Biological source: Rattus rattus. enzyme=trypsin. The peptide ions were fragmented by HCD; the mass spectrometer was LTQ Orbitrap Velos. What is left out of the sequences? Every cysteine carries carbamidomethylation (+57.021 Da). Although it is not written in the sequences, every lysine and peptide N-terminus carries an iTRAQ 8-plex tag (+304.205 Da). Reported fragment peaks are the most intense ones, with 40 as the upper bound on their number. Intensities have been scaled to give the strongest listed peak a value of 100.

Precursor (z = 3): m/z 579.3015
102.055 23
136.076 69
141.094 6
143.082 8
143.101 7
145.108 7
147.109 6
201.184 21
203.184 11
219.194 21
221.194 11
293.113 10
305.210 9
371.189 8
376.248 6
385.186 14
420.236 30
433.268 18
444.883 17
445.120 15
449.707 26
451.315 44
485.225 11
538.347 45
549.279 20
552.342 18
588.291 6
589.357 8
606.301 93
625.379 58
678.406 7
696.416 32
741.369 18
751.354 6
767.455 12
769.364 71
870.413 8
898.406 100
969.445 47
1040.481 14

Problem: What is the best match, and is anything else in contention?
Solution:
1. DEGYEAAASSK: 99%

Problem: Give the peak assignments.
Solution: imm. E = 102.06, imm. Y = 136.08, AA internal = 143.08, YE internal = 293.11, whole tag = 305.21, b1 = 420.24, y1 = 451.32, y2 = 538.35, b2 = 549.28, b3-H2O = 588.29, b3 = 606.30, y3 = 625.38, y4-H2O = 678.41, y4 = 696.42, a4 = 741.37, b4-H2O = 751.35, y5 = 767.46, b4 = 769.36, a5 = 870.41, b5 = 898.41, b6 = 969.45, b7 = 1040.48

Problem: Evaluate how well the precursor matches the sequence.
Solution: The computed m/z is 579.3035; the error is therefore -3.4 ppm.